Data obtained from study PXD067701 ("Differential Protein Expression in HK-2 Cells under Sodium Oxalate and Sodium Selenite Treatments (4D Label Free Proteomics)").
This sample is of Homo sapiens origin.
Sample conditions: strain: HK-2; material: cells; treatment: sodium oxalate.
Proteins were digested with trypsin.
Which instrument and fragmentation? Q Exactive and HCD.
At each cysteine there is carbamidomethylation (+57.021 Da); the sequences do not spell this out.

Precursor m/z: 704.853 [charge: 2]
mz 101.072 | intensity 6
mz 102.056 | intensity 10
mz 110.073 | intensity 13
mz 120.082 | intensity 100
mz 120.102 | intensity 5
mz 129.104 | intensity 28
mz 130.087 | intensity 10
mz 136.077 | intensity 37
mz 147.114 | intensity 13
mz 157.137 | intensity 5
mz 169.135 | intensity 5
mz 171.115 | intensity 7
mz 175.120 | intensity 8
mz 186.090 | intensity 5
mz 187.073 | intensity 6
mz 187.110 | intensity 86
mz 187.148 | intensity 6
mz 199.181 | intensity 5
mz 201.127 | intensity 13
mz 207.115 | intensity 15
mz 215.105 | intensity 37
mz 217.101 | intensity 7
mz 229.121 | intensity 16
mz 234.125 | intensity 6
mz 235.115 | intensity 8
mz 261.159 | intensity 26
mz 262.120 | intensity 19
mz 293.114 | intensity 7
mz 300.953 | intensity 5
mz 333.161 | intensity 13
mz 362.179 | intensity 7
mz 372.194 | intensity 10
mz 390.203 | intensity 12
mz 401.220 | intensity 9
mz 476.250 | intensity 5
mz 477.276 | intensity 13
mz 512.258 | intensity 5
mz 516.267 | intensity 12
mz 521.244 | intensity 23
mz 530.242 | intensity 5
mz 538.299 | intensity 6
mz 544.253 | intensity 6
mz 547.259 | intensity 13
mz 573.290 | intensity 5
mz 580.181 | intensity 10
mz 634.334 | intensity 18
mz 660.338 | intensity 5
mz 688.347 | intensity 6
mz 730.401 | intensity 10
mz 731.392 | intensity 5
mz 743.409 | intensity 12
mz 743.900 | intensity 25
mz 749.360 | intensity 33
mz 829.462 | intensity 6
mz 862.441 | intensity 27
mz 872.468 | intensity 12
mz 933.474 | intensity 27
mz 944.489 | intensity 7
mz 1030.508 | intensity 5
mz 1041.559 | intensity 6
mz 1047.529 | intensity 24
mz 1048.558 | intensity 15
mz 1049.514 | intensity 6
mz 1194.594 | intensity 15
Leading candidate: DVFNALDLMENK (99%)
Modifications: none | Monoisotopic mass: 1407.6704 Da | Intensity explained: 64% | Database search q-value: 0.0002 | Residues whose order the peaks leave open: D1-V2
Peaks accounted for: 102.056: imm(E), 120.082: imm(F), 129.104: y1-H2O, 130.087: y1-NH3, 147.114: y1, 186.090: internal-NA, 187.110: a2, 201.127: internal-LD-CO, 215.105: b2, 229.121: internal-LD, 234.125: internal-FN-CO, 261.159: y2, 262.120: internal-FN, 333.161: internal-FNA, 362.179: b3, 372.194: y3-H2O, 390.203: y3, 521.244: y4, 547.259: b5, 634.334: y5, 660.338: b6, 749.360: y6, 862.441: y7, 933.474: y8, 1030.508: y9-NH3, 1047.529: y9, 1194.594: y10